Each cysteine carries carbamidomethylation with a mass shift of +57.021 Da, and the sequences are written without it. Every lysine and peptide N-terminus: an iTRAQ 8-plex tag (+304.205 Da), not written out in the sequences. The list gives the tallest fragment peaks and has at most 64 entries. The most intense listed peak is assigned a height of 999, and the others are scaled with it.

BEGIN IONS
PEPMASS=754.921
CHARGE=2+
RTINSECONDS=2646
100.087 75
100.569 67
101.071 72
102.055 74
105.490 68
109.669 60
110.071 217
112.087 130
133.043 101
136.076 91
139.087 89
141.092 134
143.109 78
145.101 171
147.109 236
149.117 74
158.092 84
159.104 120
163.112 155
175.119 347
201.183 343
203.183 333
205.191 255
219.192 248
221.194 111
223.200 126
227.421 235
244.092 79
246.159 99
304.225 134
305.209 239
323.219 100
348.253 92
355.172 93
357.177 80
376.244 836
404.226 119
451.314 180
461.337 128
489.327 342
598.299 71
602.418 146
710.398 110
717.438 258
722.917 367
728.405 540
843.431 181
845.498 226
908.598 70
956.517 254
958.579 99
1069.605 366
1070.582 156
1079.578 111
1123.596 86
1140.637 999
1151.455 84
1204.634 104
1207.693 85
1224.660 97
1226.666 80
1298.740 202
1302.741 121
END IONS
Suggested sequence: ALLDQLM[Oxidation]GTAR
Match probability: 99%
PTMs: oxidation on M7
Monoisotopic mass: 1507.8335 Da
Explained intensity: 38%
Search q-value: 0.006
Order not fixed by the main ion series: G8-T9
Fragment matches: 101.071 is imm(Q), 112.087 is imm(R-17), 158.092 is y1-17, 175.119 is y1, 246.159 is y2, 305.209 is cleaved tag, 348.253 is a1, 357.177 is int. LDQ, 376.244 is b1, 404.226 is y4, 461.337 is a2, 489.327 is b2, 602.418 is b3, 717.438 is b4, 722.917 is precursor-64^2+, 728.405 is y7-64, 843.431 is y8-64, 845.498 is b5, 958.579 is b6

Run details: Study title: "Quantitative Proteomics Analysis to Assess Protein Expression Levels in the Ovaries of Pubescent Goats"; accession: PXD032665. Species of origin: Capra hircus. The protease here was trypsin. Instrument of acquisition: Q Exactive HF.